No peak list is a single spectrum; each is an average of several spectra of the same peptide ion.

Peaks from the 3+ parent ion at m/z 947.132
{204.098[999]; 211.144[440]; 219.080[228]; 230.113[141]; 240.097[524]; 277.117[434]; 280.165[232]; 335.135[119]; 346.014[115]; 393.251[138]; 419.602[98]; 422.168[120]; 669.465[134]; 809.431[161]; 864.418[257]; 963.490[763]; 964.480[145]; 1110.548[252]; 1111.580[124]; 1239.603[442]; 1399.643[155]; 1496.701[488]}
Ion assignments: y(2) 204.098, internal PL 211.144, internal SM 219.080, internal FE 277.117, y(3) 335.135, y(4) 422.168, b(9) 864.418, b(10) 963.490, b(10) 13C 964.480, b(11) 1110.548, b(12) 1239.603, b(14) 1496.701
First choice: GEIHAAGLDVFEQEPLSVDSPLLSMAN
Confidence: high
Modified residues: none | Molecular formula: C124H195N31O43S | Explained intensity: 72% | Bonds covered: 8 of 26 | Protein's organism: Escherichia coli | Order not shown by the fragments: G1-D9, Q13-E14, P15-L23, A26-N27

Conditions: The sample originates from Escherichia coli. Peptides were fragmented with HCD.